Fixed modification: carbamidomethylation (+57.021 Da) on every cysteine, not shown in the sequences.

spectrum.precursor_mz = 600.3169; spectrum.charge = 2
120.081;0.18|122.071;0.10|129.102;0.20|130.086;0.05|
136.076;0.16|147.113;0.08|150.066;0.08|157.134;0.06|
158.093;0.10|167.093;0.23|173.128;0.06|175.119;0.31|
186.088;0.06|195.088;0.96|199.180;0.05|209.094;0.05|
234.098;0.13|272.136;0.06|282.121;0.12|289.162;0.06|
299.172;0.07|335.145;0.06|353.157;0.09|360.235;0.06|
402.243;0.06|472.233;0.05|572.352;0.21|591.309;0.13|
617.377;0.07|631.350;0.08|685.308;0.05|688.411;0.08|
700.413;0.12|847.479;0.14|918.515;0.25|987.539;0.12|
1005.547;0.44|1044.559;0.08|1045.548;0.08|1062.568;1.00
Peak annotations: {"175.119": "y1 +R", "289.162": "y2 +N", "402.243": "y3 +L", "572.352": "y5 +GL", "700.413": "y6 +Q", "847.479": "y7 +F", "918.515": "y8 +A", "1005.547": "y9 +S", "1062.568": "y10 +G", "195.088": "b2 +HG", "282.121": "b3 +S", "353.157": "b4 +A", "685.308": "b7 +FQG", "158.093": "y1-NH3", "272.136": "y2-NH3", "987.539": "y9-H2O", "1044.559": "y10-H2O", "1045.548": "y10-NH3", "335.145": "b4-H2O", "167.093": "a2", "591.309": "p-H2O++", "186.088": "internal QG", "299.172": "internal QGL", "120.081": "imm F"}
Best candidate: HGSAFQGLLNR
Reliability: very strong, 99%
PTMs: none
Chemical formula: C52H82N18O15
Precursor error: -1.2 ppm
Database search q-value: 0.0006
Neutral mass: 1198.619 Da

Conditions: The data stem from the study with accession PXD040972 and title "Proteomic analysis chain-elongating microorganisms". Proteins were cut into peptides with trypsin. Peptides were fragmented with HCD and the spectra were recorded on Q Exactive.